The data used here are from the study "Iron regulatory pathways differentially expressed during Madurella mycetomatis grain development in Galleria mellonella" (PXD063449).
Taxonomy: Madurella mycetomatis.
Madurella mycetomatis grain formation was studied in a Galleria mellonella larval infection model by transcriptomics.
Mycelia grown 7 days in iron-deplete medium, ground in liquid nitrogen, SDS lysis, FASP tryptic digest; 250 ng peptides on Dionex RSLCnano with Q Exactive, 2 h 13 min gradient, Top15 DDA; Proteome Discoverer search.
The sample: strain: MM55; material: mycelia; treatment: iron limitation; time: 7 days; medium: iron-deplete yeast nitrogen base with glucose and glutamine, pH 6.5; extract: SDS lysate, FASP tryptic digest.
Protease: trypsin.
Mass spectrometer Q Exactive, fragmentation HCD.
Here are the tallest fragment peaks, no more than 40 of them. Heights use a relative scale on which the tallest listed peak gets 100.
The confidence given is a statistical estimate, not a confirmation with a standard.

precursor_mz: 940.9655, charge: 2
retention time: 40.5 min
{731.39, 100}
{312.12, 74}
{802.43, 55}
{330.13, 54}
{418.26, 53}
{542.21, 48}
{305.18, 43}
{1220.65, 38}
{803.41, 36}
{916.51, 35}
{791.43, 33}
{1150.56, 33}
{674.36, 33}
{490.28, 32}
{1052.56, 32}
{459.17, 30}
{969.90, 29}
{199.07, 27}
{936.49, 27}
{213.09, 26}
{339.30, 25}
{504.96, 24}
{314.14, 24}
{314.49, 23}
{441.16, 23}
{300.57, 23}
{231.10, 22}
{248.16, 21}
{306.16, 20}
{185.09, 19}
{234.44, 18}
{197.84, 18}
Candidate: [+42.0106]-ADTETTPAHLAPSELGTK (prob. 99%)
Chemical formula: C80H129N21O31
Calculated monoisotopic mass: 1879.9163 Da
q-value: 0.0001
Protein: Protein-lysine N-methyltransferase EFM4 (EFM4, A0A175VQZ6)
Taxon: Madurella mycetomatis
Order taken from the database: A1-T3, P7-A8, H9-L10, P12-E14, T17-K18
Explained peaks:
y2 248.16
y3 305.18
y4 418.26
y7 731.39
y8 802.43
y10 1052.56
y12 1220.65
b3 330.13
b4 459.17
b3-18 312.12
b4-18 441.16
b5-18 542.21
int PS 185.09
int TE-18 213.09
int TE 231.10
int PAH 306.16
int PSE 314.14
int PAHLA 490.28